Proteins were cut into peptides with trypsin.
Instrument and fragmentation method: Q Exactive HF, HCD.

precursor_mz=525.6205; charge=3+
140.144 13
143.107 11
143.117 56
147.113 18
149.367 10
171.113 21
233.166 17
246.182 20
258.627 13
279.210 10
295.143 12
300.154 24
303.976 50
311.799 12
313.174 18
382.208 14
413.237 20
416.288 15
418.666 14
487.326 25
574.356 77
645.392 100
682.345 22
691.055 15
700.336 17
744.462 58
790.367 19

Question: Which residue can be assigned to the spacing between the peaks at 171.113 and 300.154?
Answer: The distance between the peaks is 129.041, which fits the residue mass of glutamate (E), 129.043.

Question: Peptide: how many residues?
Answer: The peptide is 16 residues long.

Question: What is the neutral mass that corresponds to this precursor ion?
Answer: Subtract 1.00728 from the m/z and multiply the result by 3: 1573.840 Da.

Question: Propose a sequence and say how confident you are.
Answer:
#1 AVEGLETMVASAGLVK 99%

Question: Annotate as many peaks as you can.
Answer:
mz,ion
147.113,y1
246.182,y2
416.288,y4
487.326,y5
574.356,y6
645.392,y7
744.462,y8
171.113,b2
300.154,b3
682.345,b7-H2O
143.117,a2

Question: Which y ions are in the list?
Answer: y1, y2, y4, y5, y6, y7 and y8.

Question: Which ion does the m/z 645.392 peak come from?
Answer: The peak at m/z 645.392 comes from y7, that is, the last 7 residues (ASAGLVK), charge 1+.

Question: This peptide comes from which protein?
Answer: Gamma1b-synuclein (sncga, Q568R9), residues 81 to 96.

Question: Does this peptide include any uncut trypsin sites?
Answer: None present.